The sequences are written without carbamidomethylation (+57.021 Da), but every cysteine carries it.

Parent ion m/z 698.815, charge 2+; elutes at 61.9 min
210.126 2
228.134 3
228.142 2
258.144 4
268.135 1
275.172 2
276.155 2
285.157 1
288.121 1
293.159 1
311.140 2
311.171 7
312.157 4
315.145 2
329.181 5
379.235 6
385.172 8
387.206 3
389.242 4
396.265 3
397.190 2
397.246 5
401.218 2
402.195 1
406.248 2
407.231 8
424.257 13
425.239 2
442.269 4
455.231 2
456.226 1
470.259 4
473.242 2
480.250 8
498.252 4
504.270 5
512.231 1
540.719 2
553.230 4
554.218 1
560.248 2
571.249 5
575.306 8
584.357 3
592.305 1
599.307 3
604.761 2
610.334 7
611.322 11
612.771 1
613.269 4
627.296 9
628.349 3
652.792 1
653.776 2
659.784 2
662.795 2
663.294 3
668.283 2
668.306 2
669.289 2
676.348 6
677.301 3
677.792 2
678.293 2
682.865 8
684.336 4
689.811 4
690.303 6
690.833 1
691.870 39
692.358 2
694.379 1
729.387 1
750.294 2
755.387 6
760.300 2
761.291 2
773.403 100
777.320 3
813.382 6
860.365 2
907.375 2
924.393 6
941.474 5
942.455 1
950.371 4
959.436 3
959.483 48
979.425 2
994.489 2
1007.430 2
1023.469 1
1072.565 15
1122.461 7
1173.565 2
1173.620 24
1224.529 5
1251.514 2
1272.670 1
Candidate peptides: unassigned
Observed mass: 1395.615 Da

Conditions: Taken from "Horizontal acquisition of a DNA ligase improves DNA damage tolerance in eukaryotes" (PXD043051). The sample was prepared from Adineta vaga. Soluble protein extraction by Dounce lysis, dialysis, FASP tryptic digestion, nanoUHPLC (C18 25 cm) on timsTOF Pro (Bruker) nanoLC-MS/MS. Sample conditions: material: whole animal soluble protein extract. The digestion used trypsin. Spectra from timsTOF Pro.